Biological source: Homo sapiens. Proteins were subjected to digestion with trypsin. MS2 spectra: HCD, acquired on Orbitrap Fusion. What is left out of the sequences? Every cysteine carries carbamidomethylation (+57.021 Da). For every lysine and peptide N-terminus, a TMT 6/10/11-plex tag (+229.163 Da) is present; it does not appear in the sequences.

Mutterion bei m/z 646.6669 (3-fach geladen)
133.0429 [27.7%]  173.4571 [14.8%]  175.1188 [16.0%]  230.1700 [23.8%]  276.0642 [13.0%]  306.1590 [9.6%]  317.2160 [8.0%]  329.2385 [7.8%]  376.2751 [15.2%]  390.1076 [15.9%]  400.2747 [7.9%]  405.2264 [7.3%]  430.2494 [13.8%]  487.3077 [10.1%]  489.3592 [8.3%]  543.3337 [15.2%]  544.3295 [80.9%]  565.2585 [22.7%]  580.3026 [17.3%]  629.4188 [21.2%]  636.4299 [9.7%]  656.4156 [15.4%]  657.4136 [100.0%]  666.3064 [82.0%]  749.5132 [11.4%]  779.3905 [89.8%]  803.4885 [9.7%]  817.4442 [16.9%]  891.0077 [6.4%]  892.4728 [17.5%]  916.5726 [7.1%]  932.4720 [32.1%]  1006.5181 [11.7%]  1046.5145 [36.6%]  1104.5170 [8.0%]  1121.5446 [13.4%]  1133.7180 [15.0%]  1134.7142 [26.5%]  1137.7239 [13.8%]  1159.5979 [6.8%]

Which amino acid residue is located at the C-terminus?
Arginine, R.

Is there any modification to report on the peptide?
No modification to report.

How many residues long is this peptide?
The peptide has 15 residues.

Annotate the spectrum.
175.1188 y1 +R, 306.1590 y2 +M, 405.2264 y3 +V, 565.2585 y4 +C, 666.3064 y5 +T, 779.3905 y6 +L, 892.4728 y7 +L, 1006.5181 y8 +N, 1121.5446 y9 +D, 329.2385 b1 +V, 400.2747 b2 +A, 487.3077 b3 +S, 544.3295 b4 +G, 657.4136 b5 +I, 817.4442 b6 +C, 932.4720 b7 +D, 1046.5145 b8 +N, 1159.5979 b9 +L, 1104.5170 y9-NH3, 629.4188 a5, 276.0642 int. CD, 390.1076 int. CDN, 133.0429 imm(C(cam)), 230.1700 whole tag

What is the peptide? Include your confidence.
  VASGICDNLLTCVMR: 99%

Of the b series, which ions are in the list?
b1, b2, b3, b4, b5, b6, b7, b8 and b9.

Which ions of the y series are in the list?
y1, y2, y3, y4, y5, y6, y7, y8 and y9.

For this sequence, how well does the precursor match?
The calculated m/z comes out at 646.6651, for an error of +2.7 ppm.

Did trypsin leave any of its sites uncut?
The peptide contains none.